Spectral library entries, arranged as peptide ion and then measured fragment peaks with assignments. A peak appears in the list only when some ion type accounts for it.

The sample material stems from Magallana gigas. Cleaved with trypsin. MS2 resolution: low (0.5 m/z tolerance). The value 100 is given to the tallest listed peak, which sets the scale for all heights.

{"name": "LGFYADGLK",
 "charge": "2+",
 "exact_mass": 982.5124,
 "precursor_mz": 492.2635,
 "mz": [171.11,317.38,318.32,407.44,432.32,453.36,481.38,483.49,503.34,504.33,552.37,666.40,813.46,814.46,837.51,870.48,871.50],
 "intensity": [15,16,21,100,12,18,15,38,47,12,7,95,81,36,8,60,27],
 "ann": ["b2","y3","b3","y7^2","y4","a4","b4","precursor-H2O^2","y5","y5 M+1","b5","y6","y7","y7 M+1","b8","y8","y8 M+1"]}
How sure: confident, 99%

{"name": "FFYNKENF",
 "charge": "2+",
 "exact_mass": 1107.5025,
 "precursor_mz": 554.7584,
 "mz": [267.16,295.22,458.31,472.40,481.30,519.35,537.47,538.32,546.03,651.39,652.36,700.47,701.46,797.42,814.39,815.36,829.48,943.45,944.43],
 "intensity": [36,31,10,18,6,6,29,11,37,19,5,7,4,4,100,38,10,13,13],
 "ann": ["a2","b2","b3","b7^2 or y7-H2O^2","y7^2","y4-H2O","y4","y4 M+1","precursor-H2O^2","y5","y5 M+1","b5","b5 M+1","y6-NH3","y6","y6 M+1","b6","b7","y7-NH3"]}
How sure: confident, 99%

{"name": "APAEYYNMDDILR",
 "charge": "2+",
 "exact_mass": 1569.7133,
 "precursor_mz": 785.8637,
 "mz": [369.24,401.30,504.17,514.17,516.28,517.27,532.18,631.32,632.38,667.27,677.35,678.35,695.26,696.41,750.31,762.36,763.33,776.58,809.38,876.36,877.36,923.38,940.35,1039.41,1040.40,1055.30,1170.35,1202.49,1203.47,1331.52,1332.48,1402.61,1403.56],
 "intensity": [16,12,10,5,23,6,15,29,6,8,9,5,23,6,51,34,13,69,5,83,31,6,7,100,52,11,13,67,31,22,15,20,16],
 "ann": ["b4","y3","a5","b5-H2O","y4","y4 M+1","b5","y5","y5 M+1","a6","b6-H2O","b6-H2O M+1","b6","b6 M+1","y12^2","y6","y6 M+1","precursor-H2O^2","b7","y7","y7 M+1","b8-NH3","b8","y8","y8 M+1","b9","b10","y9","y9 M+1","y10","y10 M+1","y11","y11 M+1"]}
How sure: confident, 99%